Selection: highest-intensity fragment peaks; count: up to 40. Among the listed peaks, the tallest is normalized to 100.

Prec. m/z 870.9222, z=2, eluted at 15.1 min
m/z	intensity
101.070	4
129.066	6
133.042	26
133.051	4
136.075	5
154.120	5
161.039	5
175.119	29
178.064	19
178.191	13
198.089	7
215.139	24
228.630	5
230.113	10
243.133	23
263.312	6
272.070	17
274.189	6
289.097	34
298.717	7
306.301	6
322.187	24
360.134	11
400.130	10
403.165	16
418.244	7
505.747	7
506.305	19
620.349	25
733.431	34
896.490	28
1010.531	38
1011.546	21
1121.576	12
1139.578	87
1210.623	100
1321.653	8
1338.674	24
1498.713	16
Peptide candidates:
* IEC[+57.0215]QAENYLNALFR - confident
Chemical formula: C76H117N21O24S
Monoisotopic mass: 1739.8301 Da
Mass error: -0.1 ppm
Matched intensity: 79%
Observed mass: 1739.830 Da
Residues whose order the peaks leave open: I1-E2, A11-L12
Marked peaks: 1210.623 -> y10, 1139.578 -> y9, 1010.531 -> y8, 733.431 -> y6, 289.097 -> C[+57.0215]Q internal, 175.119 -> y1, 896.490 -> y7, 133.042 -> C(cam) immonium, 620.349 -> y5, 322.187 -> y2, 215.139 -> a2, 1338.674 -> y11, 243.133 -> b2, 506.305 -> y4, 403.165 -> b3, 1498.713 -> y12, 1121.576 -> y9-H2O, 360.134 -> C[+57.0215]QA internal, 1321.653 -> y11-NH3, 418.244 -> y3-NH3, 136.075 -> Y immonium, 101.070 -> Q immonium

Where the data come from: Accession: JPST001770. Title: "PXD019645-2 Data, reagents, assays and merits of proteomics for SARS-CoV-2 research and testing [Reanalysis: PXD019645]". The digestion used trypsin. The data come from Orbitrap Fusion Lumos.